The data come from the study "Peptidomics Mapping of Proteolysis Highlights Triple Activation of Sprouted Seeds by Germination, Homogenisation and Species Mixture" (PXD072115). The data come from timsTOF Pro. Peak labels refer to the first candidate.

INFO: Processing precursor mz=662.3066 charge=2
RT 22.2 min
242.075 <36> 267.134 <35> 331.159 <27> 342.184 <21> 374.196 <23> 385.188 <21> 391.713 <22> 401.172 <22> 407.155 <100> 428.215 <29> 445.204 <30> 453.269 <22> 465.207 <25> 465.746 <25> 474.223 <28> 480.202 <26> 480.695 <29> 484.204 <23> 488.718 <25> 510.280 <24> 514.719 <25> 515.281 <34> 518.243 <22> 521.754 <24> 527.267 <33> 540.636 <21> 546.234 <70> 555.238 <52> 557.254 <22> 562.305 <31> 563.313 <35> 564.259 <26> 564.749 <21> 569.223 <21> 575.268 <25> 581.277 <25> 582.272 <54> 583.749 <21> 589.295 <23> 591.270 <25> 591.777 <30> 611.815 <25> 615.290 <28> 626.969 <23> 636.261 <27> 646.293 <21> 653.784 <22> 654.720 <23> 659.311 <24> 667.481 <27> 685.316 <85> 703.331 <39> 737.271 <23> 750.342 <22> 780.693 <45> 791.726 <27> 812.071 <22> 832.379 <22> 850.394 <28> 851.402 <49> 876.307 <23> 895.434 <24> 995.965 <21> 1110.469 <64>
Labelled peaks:
- b4, 474.223
- b5, 575.268
- b6, 703.331
- b7, 850.394
- b10^2+, 555.238
- b5-18, 557.254
- b6-18, 685.316
- b7-18, 832.379
- b8-18^2+, 445.204
- b9-18^2+, 488.718
- b10-18^2+, 546.234
- p-17^2+, 653.784
- internal TTQ, 331.159
- internal FGSD, 407.155
Matches:
* EDKTTQFGSDVP, 65%
Precursor neutral mass: 1322.599 Da